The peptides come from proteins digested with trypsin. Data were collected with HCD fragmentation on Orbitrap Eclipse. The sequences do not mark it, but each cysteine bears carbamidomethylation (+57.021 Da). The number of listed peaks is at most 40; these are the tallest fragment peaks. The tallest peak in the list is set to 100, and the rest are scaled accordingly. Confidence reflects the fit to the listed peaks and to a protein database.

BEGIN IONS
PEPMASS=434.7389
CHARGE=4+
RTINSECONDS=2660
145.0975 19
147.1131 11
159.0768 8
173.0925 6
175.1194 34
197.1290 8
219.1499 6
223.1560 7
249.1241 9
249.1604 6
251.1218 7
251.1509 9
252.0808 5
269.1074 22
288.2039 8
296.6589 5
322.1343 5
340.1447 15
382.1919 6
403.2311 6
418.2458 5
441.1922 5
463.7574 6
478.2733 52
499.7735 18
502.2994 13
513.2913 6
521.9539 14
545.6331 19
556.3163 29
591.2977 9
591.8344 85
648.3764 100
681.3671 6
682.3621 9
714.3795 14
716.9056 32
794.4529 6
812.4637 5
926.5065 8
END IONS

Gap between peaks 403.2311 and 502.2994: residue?
That is a gap of 99.0683, so it matches valine (V) (residue mass 99.0684).

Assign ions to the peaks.
648.38 -> y11^2, 591.83 -> y10^2, 478.27 -> y12^3, 175.12 -> y1, 716.91 -> y12^2, 556.32 -> y9^2, 269.11 -> int. MH, 145.10 -> a2, 545.63 -> y14^3, 499.77 -> y8^2, 340.14 -> int. AMH, 714.38 -> y6, 521.95 -> y13^3, 502.30 -> y4, 251.15 -> int. HL, 223.16 -> int. HL-28, 382.19 -> int. MHL, 403.23 -> y3, 173.09 -> b2, 441.19 -> b4

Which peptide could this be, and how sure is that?
TAMHLALQRPDVVER (very strong, 99%)

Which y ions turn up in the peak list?
y1, y3, y4, y6, y8, y9, y10, y11, y12, y13 and y14.

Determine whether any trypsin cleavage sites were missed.
Count: 0.

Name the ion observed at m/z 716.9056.
m/z 716.9056 is due to y12^2, that is, the last 12 residues (HLALQRPDVVER), charge 2+.

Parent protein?
sn-1-specific diacylglycerol lipase ABHD11 (Abhd11, A0A3L7HLP5), residues 138 to 152 (shared; other genes: 2).